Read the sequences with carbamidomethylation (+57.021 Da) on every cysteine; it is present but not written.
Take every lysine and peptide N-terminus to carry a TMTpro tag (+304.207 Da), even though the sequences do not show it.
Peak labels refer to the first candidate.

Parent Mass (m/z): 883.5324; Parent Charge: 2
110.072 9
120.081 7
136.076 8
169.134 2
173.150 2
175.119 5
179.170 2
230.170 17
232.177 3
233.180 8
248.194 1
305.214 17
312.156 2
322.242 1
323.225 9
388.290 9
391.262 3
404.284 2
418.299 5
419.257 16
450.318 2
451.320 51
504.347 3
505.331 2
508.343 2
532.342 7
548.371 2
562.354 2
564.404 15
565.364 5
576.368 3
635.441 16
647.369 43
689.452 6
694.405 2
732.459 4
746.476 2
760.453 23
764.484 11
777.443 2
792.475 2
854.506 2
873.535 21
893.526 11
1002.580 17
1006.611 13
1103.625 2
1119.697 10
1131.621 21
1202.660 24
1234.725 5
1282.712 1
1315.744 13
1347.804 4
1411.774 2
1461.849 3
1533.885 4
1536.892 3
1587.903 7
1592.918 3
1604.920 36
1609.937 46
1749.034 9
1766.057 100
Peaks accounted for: 451.320 [y1], 564.404 [y2], 635.441 [y3], 764.484 [y4], 893.526 [y5], 1006.611 [y6], 1119.697 [y7], 1234.725 [y8], 1347.804 [y9], 419.257 [b1], 532.342 [b2], 647.369 [b3], 760.453 [b4], 873.535 [b5], 1002.580 [b6], 1131.621 [b7], 1202.660 [b8], 1315.744 [b9], 746.476 [y4-H2O], 391.262 [a1], 504.347 [a2], 732.459 [a4], 1103.625 [a7], 1766.057 [precursor], 305.214 [cleaved tag]
Interpretation: NLDILEEAIK
Posterior probability: 0.99
Elemental formula: C67[13C]14H138N14[15N]4O24; Calculated mass: 1765.0482 Da; Mass error: +1.1 ppm; Intensity explained: 66%; Protein: Pantetheinase-like (LOC103059808, A0A9F2MYW5); Residues: 57-66; Organism: Python bivittatus; Neutral mass: 1765.050 Da; Residues whose order the peaks leave open: none

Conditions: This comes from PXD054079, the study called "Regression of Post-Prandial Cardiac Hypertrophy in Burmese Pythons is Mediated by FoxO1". Sample organism: Python bivittatus. Recorded for this sample: material: heart ventricle tissue; mixed: pooled feeding timepoints (TMT multiplex). The digest was prepared with trypsin. Instrument used: Q Exactive HF-X. Fragment peaks have been charge-reduced to 1+ wherever their charge could be determined.